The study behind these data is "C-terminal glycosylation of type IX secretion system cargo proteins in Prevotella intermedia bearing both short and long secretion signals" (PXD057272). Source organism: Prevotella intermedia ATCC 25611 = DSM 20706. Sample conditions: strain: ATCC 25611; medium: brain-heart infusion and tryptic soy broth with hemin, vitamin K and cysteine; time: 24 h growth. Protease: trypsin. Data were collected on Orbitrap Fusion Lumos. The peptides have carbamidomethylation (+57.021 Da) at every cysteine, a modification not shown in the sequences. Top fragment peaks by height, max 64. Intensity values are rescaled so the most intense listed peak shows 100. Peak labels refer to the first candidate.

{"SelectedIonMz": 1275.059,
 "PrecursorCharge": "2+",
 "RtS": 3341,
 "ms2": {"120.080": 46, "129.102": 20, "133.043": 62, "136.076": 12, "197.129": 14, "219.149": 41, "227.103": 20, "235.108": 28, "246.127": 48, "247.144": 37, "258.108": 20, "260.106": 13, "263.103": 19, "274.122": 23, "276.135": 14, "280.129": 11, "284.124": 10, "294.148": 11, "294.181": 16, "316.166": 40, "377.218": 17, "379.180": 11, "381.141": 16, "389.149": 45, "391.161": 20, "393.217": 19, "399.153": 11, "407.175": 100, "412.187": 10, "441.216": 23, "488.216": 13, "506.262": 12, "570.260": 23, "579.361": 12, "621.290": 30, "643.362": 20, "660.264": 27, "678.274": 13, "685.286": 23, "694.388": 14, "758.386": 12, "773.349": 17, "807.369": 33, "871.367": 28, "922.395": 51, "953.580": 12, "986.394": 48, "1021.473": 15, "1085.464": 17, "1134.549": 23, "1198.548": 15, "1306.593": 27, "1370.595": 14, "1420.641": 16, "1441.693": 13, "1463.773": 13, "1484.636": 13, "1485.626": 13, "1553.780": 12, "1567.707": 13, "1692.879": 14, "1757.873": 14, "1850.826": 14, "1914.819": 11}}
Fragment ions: 120.080 = imm F, 129.102 = y1-H2O, 133.043 = imm C(cam), 219.149 = a2, 247.144 = b2, 284.124 = int. GPE, 294.181 = y2, 377.218 = y3-CH4SO, 379.180 = a3, 389.149 = int. CID, 391.161 = int. EFN, 399.153 = int. DGPE, 407.175 = b3, 441.216 = y3, 488.216 = int. VCID, 506.262 = y4-CH4SO, 570.260 = y4, 621.290 = y5-CH4SO, 660.264 = int. PEFNGD, 685.286 = y5, 807.369 = y6-CH4SO, 871.367 = y6, 922.395 = y7-CH4SO, 986.394 = y7, 1085.464 = y8, 1134.549 = y9-CH4SO, 1198.548 = y9, 1306.593 = y11-CH4SO, 1370.595 = y11, 1420.641 = y12-CH4SO, 1484.636 = y12, 1567.707 = y13-CH4SO, 1850.826 = y16-CH4SO, 1914.819 = y16
Proposed sequence: FVCIDGPEFNGDLVDWDEM(+15.99)FK, probability 99%
Modified residues: oxidation on M19 | Bonds covered: 13 of 20 | Precursor neutral mass: 2548.103 Da | Stretches of unproven order: F1-V2, I4-D5, G6-F9, G11-D12, F20-K21